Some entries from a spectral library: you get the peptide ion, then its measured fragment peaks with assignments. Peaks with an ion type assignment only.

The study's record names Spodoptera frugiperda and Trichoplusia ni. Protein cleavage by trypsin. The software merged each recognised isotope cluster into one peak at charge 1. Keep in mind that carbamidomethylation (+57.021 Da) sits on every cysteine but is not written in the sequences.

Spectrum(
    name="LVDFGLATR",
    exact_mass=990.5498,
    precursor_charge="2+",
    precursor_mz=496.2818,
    mz=[878.471, 779.403, 762.380, 664.377, 517.308, 460.288, 433.206, 347.203, 330.177, 328.185, 320.124, 318.180, 276.167, 263.103, 259.140, 242.149, 235.107, 213.159, 185.165, 175.119, 173.092, 158.092, 145.097, 120.081, 112.087],
    rel_int=[14, 100, 4, 57, 29, 6, 4, 7, 6, 12, 12, 3, 3, 4, 6, 3, 8, 21, 100, 39, 4, 13, 3, 56, 3],
    ion=["y8", "y7", "y7-NH3", "y6", "y5", "y4", "internal DFGL", "y3", "y3-NH3", "b3", "internal DFG", "internal FGL", "y2", "internal DF", "y2-NH3", "internal GLA", "internal DF-CO", "b2", "a2", "y1", "internal AT", "y1-NH3", "internal AT-CO", "immonium F", "immonium R-NH3"]
)
P(correct): 0.99

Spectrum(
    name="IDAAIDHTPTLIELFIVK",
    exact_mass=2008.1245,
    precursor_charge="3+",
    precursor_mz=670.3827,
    mz=[1273.772, 1172.730, 861.539, 748.459, 667.398, 619.419, 506.333, 503.287, 390.203, 371.188, 300.155, 261.159, 258.108, 253.094, 246.181, 243.133, 239.114, 233.165, 229.118, 215.139, 213.160, 201.123, 197.128, 187.144, 187.071, 185.165, 185.129, 157.134, 147.113, 130.086, 129.102, 120.081, 110.071],
    rel_int=[6, 38, 10, 20, 11, 10, 11, 10, 11, 7, 36, 28, 20, 20, 29, 23, 12, 15, 92, 21, 17, 70, 9, 14, 16, 23, 13, 19, 55, 28, 49, 100, 51],
    ion=["y11", "y10", "y7", "y6", "internal PTLIEL", "y5", "y4", "internal IELF", "internal ELF", "b4", "b3", "internal LF", "internal DAA", "internal DH", "y2", "internal IE", "internal HT", "internal LF-CO", "b2", "internal TL", "internal IV", "a2", "internal TL-H2O", "internal TL-CO", "internal DA", "internal IV-CO", "internal AI", "internal AI-CO", "y1", "y1-NH3", "y1-H2O", "immonium F", "immonium H"]
)
P(correct): 0.99

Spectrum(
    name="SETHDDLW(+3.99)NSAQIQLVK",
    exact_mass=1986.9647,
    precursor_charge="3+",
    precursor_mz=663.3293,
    mz=[988.401, 942.458, 886.539, 799.507, 798.327, 780.316, 770.333, 728.467, 711.443, 685.243, 600.409, 570.216, 487.325, 470.299, 469.168, 359.265, 341.219, 246.182, 244.166, 217.082, 189.087, 147.113, 130.087, 129.103, 110.072],
    rel_int=[32, 21, 19, 24, 46, 17, 53, 38, 21, 75, 41, 18, 27, 16, 21, 28, 25, 30, 85, 28, 30, 100, 57, 81, 75],
    ion=["b8", "y16-NH3^2", "y8", "y7", "b7", "b7-H2O", "a7", "y6", "y6-NH3", "b6", "y5", "b5", "y4", "y4-NH3", "internal THDD", "y3", "internal QLV", "y2", "y4^2", "b2", "a2", "y1", "y1-NH3", "y1-H2O", "immonium H"]
)
P(correct): 0.90